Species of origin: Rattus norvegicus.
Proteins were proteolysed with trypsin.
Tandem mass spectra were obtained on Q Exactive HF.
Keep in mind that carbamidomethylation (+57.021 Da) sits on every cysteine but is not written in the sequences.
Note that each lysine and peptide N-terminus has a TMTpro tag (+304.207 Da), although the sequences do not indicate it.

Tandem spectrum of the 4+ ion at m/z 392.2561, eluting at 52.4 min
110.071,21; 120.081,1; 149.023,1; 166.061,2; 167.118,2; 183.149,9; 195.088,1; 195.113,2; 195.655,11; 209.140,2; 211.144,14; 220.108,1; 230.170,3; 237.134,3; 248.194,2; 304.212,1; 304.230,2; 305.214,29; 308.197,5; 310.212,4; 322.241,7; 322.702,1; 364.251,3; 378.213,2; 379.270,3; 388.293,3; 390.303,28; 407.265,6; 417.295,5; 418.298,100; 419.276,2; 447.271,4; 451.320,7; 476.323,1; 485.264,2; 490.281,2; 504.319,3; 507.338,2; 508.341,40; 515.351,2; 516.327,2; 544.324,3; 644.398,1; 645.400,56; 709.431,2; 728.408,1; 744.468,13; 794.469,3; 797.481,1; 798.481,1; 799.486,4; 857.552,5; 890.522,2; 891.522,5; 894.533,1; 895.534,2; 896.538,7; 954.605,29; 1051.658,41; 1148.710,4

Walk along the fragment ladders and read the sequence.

The precursor's neutral mass is 1564.995 Da, given m/z 392.2561 and charge 4+.

The y-ion series, read from the C-terminus, with a start of 19.018 (water plus a proton):
y1 451.320: +432.302 = K(+304.21)
y2 508.341: +57.021 = G
y3 645.400: +137.059 = H
y4 744.468: +99.068 = V
y5 857.552: +113.084 = L/I
y6 954.605: +97.053 = P
y7 1051.658: +97.053 = P
y8 1148.710: +97.052 = P
Step from the last y ion to MH+: 417.29 = L/I with the terminal +304.21

b series, N-terminal end first, starting from the mass of a proton (1.007):
b1 418.298: +417.291 = L/I with the terminal +304.21
b2 515.351: +97.053 = P

Sequence matched: IPPPLVHGK (theoretical mass 1564.995 Da). These steps cannot tell L from I.

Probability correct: 0.99
Ion assignments:
H immonium	110.071
internal PP-CO	167.118
internal PL-CO	183.149
internal HG	195.088
internal PP	195.113
internal VH-CO	209.140
internal PL	211.144
internal VH	237.134
intact tag	305.214
internal PPL	308.197
internal PLV	310.212
a1+	390.303
internal PPLV	407.265
b1+	418.298
internal PLVH	447.271
y1+	451.320
internal PPPLV	504.319
y2+	508.341
b2+	515.351
internal PPLVH	544.324
y3+	645.400
y4+	744.468
y5+	857.552
y6+	954.605
y7+	1051.658
y8+	1148.710